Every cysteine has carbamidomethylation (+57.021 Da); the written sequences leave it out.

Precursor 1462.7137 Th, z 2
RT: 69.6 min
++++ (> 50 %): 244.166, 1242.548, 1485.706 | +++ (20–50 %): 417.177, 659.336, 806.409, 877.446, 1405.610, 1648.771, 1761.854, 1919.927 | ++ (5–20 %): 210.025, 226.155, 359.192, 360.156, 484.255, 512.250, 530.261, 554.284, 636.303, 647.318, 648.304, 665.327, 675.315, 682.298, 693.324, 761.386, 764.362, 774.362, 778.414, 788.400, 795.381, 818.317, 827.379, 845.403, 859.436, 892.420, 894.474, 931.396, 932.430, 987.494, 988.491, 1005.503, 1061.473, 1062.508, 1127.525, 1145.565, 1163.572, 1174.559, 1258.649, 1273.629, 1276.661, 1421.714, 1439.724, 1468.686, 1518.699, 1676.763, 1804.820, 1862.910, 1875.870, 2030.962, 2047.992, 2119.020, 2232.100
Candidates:
* LGPFDYLAQGTLYPDVIESADSNVDPK (almost certain, 99%)
PTMs: none | Formula: C132H198N30O45 | Error: +0.0 ppm | Protein match: GMP synthase [glutamine-hydrolyzing] (guaA, P49057) | Protein's organism: Synechocystis sp. | Observed mass: 2923.413 Da
Identified fragments:
mz,ion
226.16,y2-H2O+
244.17,y2+
359.19,y3+
360.16,internal PFD
417.18,internal GPFD
512.25,b5-H2O+
530.26,b5+
554.28,internal PDVIE
636.30,internal PFDYL
659.34,y6+
665.33,a6+
675.32,b6-H2O+
693.32,b6+
774.36,y7+
778.41,a7+
788.40,b7-H2O+
806.41,b7+
845.40,y8+
859.44,b8-H2O+
877.45,b8+
932.43,y9+
987.49,b9-H2O+
1005.50,b9+
1061.47,y10+
1145.57,b11-H2O+
1163.57,b11+
1174.56,y11+
1258.65,b12-H2O+
1273.63,y12+
1276.66,b12+
1421.71,b13-H2O+
1439.72,b13+
1468.69,y14-NH3+
1485.71,y14+
1648.77,y15+
1761.85,y16+
1862.91,y17+
1919.93,y18+
2030.96,y19-NH3+
2047.99,y19+
2119.02,y20+
2232.10,y21+

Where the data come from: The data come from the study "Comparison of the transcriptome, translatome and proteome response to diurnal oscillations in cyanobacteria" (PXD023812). The sample analysed here came from Synechocystis sp. PCC 6803 substr. GT-I. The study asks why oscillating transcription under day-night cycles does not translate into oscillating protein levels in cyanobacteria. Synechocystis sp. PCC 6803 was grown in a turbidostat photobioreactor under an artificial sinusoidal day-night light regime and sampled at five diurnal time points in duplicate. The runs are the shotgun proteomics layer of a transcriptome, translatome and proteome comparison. Conditions of this sample: strain: PCC 6803 substrain GT-I; material: cells; medium: BG-11; setting: turbidostat photobioreactor, artificial day-night light regime, 7% CO2. The protease here was trypsin. The spectra come from Q Exactive HF, and fragmentation was by HCD.